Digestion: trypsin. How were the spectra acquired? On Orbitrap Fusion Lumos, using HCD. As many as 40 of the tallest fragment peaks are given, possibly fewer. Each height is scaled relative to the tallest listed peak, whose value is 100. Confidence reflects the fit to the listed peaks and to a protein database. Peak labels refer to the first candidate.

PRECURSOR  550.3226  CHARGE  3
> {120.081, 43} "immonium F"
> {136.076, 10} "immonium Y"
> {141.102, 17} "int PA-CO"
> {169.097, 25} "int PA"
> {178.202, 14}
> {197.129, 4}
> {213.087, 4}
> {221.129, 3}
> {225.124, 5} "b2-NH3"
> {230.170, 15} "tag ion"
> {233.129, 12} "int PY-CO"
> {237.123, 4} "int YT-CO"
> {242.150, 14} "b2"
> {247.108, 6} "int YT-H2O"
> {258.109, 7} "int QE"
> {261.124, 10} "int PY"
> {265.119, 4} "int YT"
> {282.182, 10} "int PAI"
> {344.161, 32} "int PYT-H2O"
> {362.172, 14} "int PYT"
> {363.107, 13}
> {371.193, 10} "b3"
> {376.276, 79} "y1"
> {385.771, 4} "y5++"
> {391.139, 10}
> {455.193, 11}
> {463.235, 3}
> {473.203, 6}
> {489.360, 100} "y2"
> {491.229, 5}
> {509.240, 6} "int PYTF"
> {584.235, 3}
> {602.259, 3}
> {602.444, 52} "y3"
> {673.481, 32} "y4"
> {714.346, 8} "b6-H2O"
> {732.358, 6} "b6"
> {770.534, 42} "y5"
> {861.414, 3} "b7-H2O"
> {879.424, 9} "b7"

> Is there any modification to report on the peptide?
Yes, it carries a TMT 6/10/11-plex tag on K12.

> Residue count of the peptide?
Residue count: 12.

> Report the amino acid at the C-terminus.
Lysine (K)

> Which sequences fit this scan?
{"IQEPYTFPAILK(+229.16)": "near certain"}